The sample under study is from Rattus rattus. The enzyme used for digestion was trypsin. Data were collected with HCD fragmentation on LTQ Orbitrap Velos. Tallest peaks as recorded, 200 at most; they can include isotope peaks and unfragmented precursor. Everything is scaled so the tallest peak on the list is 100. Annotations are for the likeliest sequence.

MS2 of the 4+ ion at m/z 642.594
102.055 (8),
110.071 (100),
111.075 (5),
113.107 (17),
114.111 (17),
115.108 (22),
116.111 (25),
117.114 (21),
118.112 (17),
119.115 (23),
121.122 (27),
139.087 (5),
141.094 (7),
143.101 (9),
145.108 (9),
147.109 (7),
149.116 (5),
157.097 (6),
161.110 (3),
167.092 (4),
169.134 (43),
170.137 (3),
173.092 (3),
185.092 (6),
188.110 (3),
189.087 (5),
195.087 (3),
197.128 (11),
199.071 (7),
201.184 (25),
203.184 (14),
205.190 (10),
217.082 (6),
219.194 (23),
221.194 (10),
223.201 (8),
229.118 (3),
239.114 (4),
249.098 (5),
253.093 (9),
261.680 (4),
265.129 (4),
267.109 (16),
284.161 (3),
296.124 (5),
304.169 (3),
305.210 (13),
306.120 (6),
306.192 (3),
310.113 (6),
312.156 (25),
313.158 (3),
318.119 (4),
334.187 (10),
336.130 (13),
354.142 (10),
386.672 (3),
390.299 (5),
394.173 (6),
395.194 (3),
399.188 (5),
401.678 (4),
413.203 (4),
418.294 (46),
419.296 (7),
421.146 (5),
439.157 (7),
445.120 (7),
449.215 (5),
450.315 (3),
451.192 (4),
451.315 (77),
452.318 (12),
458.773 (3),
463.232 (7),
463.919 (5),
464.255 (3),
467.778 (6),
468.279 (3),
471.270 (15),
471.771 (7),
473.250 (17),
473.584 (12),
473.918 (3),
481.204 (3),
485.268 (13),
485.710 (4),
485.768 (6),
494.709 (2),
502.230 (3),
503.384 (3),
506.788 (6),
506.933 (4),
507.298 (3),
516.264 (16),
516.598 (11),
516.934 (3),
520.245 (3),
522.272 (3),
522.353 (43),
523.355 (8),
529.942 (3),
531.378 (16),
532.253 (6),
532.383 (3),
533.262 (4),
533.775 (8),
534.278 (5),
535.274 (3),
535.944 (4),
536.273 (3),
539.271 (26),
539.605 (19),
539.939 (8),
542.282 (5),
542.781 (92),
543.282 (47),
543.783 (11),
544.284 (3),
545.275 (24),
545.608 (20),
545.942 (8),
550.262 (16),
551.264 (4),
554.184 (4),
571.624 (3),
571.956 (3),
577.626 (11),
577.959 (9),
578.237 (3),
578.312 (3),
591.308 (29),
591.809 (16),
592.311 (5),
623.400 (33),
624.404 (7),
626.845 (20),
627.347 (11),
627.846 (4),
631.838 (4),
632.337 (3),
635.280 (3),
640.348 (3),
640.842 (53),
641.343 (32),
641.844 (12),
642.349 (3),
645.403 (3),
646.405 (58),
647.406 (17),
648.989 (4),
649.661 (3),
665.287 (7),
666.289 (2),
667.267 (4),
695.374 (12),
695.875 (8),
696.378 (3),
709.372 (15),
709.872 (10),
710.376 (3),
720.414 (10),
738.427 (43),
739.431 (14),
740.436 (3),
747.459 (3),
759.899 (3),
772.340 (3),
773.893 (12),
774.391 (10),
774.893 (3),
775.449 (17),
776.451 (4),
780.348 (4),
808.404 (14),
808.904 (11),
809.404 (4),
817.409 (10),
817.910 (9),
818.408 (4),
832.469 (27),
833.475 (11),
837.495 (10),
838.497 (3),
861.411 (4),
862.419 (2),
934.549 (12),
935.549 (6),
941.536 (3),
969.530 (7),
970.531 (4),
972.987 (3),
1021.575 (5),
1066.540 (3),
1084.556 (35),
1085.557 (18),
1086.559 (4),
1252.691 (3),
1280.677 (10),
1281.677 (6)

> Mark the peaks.
451.315 = y1, 522.353 = y2, 261.680 = y2++, 623.400 = y3, 738.427 = y4, 837.495 = y5, 934.549 = y6, 467.778 = y6++, 1021.575 = y7, 418.294 = b1, 531.378 = b2, 646.405 = b3, 775.449 = b4, 832.469 = b5, 969.530 = b6, 485.268 = b6++, 1084.556 = b7, 542.781 = b7++, 591.308 = b8++, 1280.677 = b9, 640.842 = b9++, 709.372 = b10++, 473.250 = b10+++, 773.893 = b11++, 516.264 = b11+++, 817.409 = b12++, 545.275 = b12+++, 577.626 = b13+++, 972.987 = b15++, 648.989 = b15+++, 720.414 = y4-H2O, 458.773 = y6-H2O++, 1066.540 = b7-H2O, 533.775 = b7-H2O++, 631.838 = b9-H2O++, 808.404 = b12-H2O++, 390.299 = a1, 503.384 = a2, 747.459 = a4, 941.536 = a6, 1252.691 = a9, 157.097 = int SP-CO, 167.092 = int GH-CO, 169.134 = int PV-CO, 173.092 = int TA, 185.092 = int SP, 189.087 = int ES-CO, 195.087 = int GH, 197.128 = int PV, 199.071 = int ES-H2O, 217.082 = int ES, 229.118 = int LD, 239.114 = int HE-CO, 249.098 = int HE-H2O, 253.093 = int HD, 267.109 = int HE, 284.161 = int SPV, 310.113 = int GHD, 312.156 = int DPV, 334.187 = int PVH, 336.130 = int HES-H2O, 354.142 = int HES, 399.188 = int SPVD, 413.203 = int ESPV, 439.157 = int DEGH, 449.215 = int HDPV, 451.192 = int HESP, 463.232 = int PVHE, 550.262 = int PVHES, 102.055 = E immonium, 110.071 = H immonium, 305.210 = intact tag, 113.107 = reporter ion, 114.111 = reporter ion, 115.108 = reporter ion, 116.111 = reporter ion, 117.114 = reporter ion, 118.112 = reporter ion, 119.115 = reporter ion, 121.122 = reporter ion, 111.075 = H immonium isotope, 170.137 = int PV-CO isotope, 313.158 = int DPV isotope, 419.296 = b1 isotope, 452.318 = y1 isotope, 468.279 = y6++ isotope, 473.584 = b10+++ isotope, 473.918 = b10+++ 2nd isotope, 485.768 = b6++ isotope, 516.598 = b11+++ isotope, 516.934 = b11+++ 2nd isotope, 523.355 = y2 isotope, 532.383 = b2 isotope, 534.278 = b7-H2O++ isotope, 543.282 = b7++ isotope, 543.783 = b7++ 2nd isotope, 544.284 = b7++ 3rd isotope, 545.608 = b12+++ isotope, 545.942 = b12+++ 2nd isotope, 551.264 = int PVHES isotope, 577.959 = b13+++ isotope, 591.809 = b8++ isotope, 592.311 = b8++ 2nd isotope, 624.404 = y3 isotope, 632.337 = b9-H2O++ isotope, 641.343 = b9++ isotope, 641.844 = b9++ 2nd isotope, 642.349 = b9++ 3rd isotope, 647.406 = b3 isotope, 709.872 = b10++ isotope, 710.376 = b10++ 2nd isotope, 739.431 = y4 isotope, 740.436 = y4 2nd isotope, 774.391 = b11++ isotope, 774.893 = b11++ 2nd isotope, 776.451 = b4 isotope, 808.904 = b12-H2O++ isotope, 809.404 = b12-H2O++ 2nd isotope, 817.910 = b12++ isotope, 818.408 = b12++ 2nd isotope, 833.475 = b5 isotope, 838.497 = y5 isotope, 935.549 = y6 isotope, 970.531 = b6 isotope, 1085.557 = b7 isotope, 1086.559 = b7 2nd isotope, 1281.677 = b9 isotope

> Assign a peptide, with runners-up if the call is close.
(itraq8)-LLDEGHDPVHESPVDTAK(itraq8) [confident]

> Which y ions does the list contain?
y1, y2, y3, y4, y5, y6 and y7.

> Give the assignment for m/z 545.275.
The peak at m/z 545.275 comes from b12+++, that is, the first 12 residues (LLDEGHDPVHES), charge 3+.